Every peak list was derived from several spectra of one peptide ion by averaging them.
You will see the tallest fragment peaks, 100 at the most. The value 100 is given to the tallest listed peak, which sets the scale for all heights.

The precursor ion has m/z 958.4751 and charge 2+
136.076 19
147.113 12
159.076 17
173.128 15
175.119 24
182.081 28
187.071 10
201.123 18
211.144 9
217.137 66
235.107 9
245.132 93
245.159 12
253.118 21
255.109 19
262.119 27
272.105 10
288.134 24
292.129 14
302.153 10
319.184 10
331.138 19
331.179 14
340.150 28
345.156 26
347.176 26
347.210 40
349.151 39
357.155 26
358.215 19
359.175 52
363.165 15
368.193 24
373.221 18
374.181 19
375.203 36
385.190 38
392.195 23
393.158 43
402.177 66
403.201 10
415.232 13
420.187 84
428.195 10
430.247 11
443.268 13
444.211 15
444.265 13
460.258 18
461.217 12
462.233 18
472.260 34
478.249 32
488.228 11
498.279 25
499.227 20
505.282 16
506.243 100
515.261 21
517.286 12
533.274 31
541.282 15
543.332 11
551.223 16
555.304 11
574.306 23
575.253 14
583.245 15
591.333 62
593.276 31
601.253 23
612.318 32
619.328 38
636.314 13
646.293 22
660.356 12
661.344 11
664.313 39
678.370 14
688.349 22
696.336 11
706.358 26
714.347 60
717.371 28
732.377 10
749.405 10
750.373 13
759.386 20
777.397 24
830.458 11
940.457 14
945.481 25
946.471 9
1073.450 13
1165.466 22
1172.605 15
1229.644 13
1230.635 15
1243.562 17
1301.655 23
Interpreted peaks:
a2 173.13
y1 175.12
b2 201.12
y6 660.36
y7 717.37
y8 830.46
y9 945.48
y9+i 946.47
y11 1172.61
y12 1301.66
Leading candidate: SLEDAVENIDIGGPTMVR
Assignment confidence: strong
Molecular formula: C80H134N22O30S
Calculated mass: 1914.9357 Da
Matched intensity: 8%
Backbone bonds with an ion: 8 of 17
Protein match: Bifunctional purine biosynthesis protein PurH (purH, P15639)
Position in protein: 118-135
Species: Escherichia coli
Residues whose order the peaks leave open: S1-L2, E3-V6, N8-I9, G13-V17

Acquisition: Sample source (organism): Escherichia coli. The technique used to fragment the peptides was HCD.